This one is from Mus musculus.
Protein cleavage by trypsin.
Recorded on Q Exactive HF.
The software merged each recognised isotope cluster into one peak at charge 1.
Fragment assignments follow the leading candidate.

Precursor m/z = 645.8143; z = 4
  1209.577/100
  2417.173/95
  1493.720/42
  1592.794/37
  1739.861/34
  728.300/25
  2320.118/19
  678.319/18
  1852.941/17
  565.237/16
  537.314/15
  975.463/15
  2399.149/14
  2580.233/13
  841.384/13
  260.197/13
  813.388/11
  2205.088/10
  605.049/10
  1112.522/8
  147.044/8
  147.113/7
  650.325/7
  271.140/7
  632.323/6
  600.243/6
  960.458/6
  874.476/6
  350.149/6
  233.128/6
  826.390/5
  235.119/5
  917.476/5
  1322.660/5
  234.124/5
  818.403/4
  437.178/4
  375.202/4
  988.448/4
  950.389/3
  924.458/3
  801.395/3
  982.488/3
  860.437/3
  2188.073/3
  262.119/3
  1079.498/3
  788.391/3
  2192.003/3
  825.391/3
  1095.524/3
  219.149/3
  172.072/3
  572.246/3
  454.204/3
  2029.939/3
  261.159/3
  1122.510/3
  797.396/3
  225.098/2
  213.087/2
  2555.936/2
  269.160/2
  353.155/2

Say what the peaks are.
147.113 is y1 +K; 260.197 is y2 +L; 632.323 is y5 +ENE; 860.437 is y7 +ID; 975.463 is y8 +D; 1112.522 is y9 +H; 1209.577 is y10 +P; 1322.660 is y11 +L; 1493.720 is y13 +GN; 1592.794 is y14 +V; 1739.861 is y15 +F; 1852.941 is y16 +L; 2205.088 is y19 +SHQ; 2320.118 is y20 +D; 2417.173 is y21 +P; 605.049 is y21++++; 600.243 is b5; 728.300 is b6 +Q; 841.384 is b7 +L; 988.448 is b8 +F; 2192.003 is b19; 788.391 is y14-NH3++; 982.488 is y17-NH3++; 2188.073 is y19-NH3; 2399.149 is y21-H2O; 233.128 is a2; 572.246 is a5; 813.388 is a7; 960.458 is a8; 2580.233 is parent; 172.072 is internal-GN; 213.087 is internal-PD; 225.098 is internal-SH; 235.119 is internal-PH; 261.159 is internal-LF; 271.140 is internal-VGN; 350.149 is internal-PHD; 353.155 is internal-SHQ; 437.178 is internal-PDSH; 565.237 is internal-PDSHQ; 678.319 is internal-PDSHQL

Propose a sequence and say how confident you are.
YPDSHQLFVGNLPHDIDENELK
Certainty: 99%